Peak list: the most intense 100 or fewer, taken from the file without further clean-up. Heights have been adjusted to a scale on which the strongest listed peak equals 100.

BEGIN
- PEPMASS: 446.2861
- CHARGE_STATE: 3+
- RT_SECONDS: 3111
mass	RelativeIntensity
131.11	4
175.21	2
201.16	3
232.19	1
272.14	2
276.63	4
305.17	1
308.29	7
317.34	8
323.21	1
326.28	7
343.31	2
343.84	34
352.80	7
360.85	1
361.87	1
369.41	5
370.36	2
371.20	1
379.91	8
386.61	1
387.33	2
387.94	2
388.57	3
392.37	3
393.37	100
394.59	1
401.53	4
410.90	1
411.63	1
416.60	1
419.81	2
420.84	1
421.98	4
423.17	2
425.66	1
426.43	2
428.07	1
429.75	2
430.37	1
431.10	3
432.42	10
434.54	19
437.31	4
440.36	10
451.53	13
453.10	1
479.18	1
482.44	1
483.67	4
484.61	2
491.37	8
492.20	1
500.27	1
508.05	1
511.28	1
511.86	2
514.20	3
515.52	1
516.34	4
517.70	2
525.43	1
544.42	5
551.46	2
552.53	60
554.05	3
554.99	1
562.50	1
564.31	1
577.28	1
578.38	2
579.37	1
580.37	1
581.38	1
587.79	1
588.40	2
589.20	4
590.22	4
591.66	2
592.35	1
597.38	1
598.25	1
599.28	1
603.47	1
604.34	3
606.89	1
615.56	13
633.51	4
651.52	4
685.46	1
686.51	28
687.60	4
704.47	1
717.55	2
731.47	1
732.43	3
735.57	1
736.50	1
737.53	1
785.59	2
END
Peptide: [TMTpro]-PAAAAVTK[TMTpro]
Certainty: secure, 99%
Mods: a TMTpro tag on the N-terminus and a TMTpro tag on K8; Chemical formula: C48[13C]14H107N11[15N]4O16; Calculated mass: 1335.8371 Da; Explained intensity: 57%; Bonds covered: 5 of 7; Protein: Histone H1.2 (H1-2, P15864); Species: Mus musculus
Fragment assignments:
mz,ion
393.37,b6(2+)
552.53,y2
343.84,b5(2+)
686.51,b5
451.53,y1
615.56,b4
440.36,precursor-18(3+)
308.29,b4(2+)
544.42,b3
651.52,y3
633.51,y3-18
687.60,b5 iso1

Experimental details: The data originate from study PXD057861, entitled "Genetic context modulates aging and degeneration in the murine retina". The sample under study is from Mus musculus. The proteins were cleaved with trypsin. Spectra were recorded on Orbitrap Eclipse using CID fragmentation. Fragments were measured at unit resolution, so match them within 0.5 m/z.